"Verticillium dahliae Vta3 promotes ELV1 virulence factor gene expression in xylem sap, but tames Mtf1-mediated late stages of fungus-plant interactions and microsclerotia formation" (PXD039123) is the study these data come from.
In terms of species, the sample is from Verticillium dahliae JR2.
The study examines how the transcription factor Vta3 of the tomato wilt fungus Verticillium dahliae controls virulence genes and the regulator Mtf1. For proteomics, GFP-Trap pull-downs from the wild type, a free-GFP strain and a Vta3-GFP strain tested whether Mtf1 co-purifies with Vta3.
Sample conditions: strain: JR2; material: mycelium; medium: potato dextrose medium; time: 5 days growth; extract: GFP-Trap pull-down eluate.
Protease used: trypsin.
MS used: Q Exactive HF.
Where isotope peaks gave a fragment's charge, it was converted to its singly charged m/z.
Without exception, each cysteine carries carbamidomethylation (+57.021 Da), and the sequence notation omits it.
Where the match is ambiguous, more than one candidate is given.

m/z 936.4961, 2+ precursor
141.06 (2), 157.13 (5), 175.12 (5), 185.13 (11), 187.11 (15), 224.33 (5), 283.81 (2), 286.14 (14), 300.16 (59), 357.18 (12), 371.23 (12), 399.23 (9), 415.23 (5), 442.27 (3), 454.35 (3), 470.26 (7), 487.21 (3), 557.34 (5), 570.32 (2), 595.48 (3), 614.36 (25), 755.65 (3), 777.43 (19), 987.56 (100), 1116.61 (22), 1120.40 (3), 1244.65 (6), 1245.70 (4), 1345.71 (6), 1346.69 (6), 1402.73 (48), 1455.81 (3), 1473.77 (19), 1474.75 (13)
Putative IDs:
1. LADVAGTQEPIYGPTAIR, 99%
PTMs: none
Molecular formula: C83H134N22O27
Monoisotopic mass: 1870.9789 Da
Error: -0.7 ppm
Measured neutral mass: 1870.978 Da
Labelled peaks:
ion	m/z
y9	987.56
b3	300.16
y13	1402.73
y6	614.36
y10	1116.61
y7	777.43
y14	1473.77
internal-ADV	286.14
a4	371.23
internal-ADVA	357.18
b2	185.13
b4	399.23
b5	470.26
y11	1244.65
y12	1345.71
a2	157.13
y1	175.12
y5	557.34
y4-H2O	442.27